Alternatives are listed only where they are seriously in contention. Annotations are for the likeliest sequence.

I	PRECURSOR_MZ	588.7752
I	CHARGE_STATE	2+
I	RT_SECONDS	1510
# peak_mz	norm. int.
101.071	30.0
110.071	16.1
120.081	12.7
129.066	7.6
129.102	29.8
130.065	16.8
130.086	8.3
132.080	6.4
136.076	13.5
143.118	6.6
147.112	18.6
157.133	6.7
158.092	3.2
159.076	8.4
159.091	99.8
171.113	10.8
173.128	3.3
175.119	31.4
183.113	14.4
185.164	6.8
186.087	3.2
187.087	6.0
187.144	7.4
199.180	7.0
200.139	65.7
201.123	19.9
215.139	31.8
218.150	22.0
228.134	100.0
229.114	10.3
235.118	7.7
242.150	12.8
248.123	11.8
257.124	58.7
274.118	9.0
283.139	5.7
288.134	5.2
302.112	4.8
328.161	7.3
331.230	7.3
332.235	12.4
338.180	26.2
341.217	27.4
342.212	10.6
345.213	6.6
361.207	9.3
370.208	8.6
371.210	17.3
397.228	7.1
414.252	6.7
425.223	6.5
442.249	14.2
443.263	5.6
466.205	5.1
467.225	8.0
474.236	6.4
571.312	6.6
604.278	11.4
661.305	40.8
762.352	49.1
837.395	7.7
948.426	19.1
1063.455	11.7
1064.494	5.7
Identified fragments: 175.12 [y1], 338.18 [y2], 467.23 [y3], 604.28 [y4], 661.31 [y5], 762.35 [y6], 948.43 [y7], 1063.46 [y8], 229.11 [b2], 158.09 [y1-NH3], 466.21 [y7-NH3²⁺], 201.12 [a2], 110.07 [imm(H)], 136.08 [imm(Y)], 159.09 [imm(W)]
Match: LDWTGHEYR, high, 99%
Precursor mass error: -0.1 ppm; Matched intensity: 34%; Measured neutral mass: 1175.536 Da; Order not fixed by the main ion series: none

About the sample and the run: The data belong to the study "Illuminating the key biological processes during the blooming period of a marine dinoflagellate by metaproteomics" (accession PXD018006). This one is from Prorocentrum donghaiense. Recorded for this sample: material: cells (field phytoplankton); setting: coastal sea, dinoflagellate bloom area; extract: tryptic peptides, high-pH reversed-phase fraction. Enzyme used for proteolysis: trypsin. Data were collected with HCD fragmentation on Q Exactive HF.